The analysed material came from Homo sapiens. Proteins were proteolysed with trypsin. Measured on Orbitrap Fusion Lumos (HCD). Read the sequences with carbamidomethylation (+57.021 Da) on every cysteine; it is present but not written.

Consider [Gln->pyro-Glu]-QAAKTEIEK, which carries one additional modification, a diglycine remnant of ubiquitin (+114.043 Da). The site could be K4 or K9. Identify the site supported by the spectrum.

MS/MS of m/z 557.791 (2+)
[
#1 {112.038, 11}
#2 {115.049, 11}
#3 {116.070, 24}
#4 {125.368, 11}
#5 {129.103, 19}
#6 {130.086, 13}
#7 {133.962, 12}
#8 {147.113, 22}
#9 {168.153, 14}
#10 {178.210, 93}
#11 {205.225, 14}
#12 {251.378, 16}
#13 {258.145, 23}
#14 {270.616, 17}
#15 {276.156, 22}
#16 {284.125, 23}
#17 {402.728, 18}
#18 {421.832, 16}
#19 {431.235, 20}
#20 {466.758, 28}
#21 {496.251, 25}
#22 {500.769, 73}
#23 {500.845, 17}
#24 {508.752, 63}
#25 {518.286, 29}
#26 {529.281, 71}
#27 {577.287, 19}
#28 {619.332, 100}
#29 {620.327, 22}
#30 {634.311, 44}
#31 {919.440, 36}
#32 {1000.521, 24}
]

The modified site is K4, giving [Gln->pyro-Glu]-QAAK[GG]TEIEK. What is seen for b4 at 496.251, y4 at 518.286 and y5 at 619.332 fits K4 and does not fit K9.

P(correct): 0.99
Assigned peaks:
ion	m/z
b1	112.038
y1-H2O	129.103
y1-NH3	130.086
y1	147.113
y2-H2O	258.145
y2	276.156
y6^2+	431.235
y7^2+	466.758
b4	496.251
y4	518.286
y5	619.332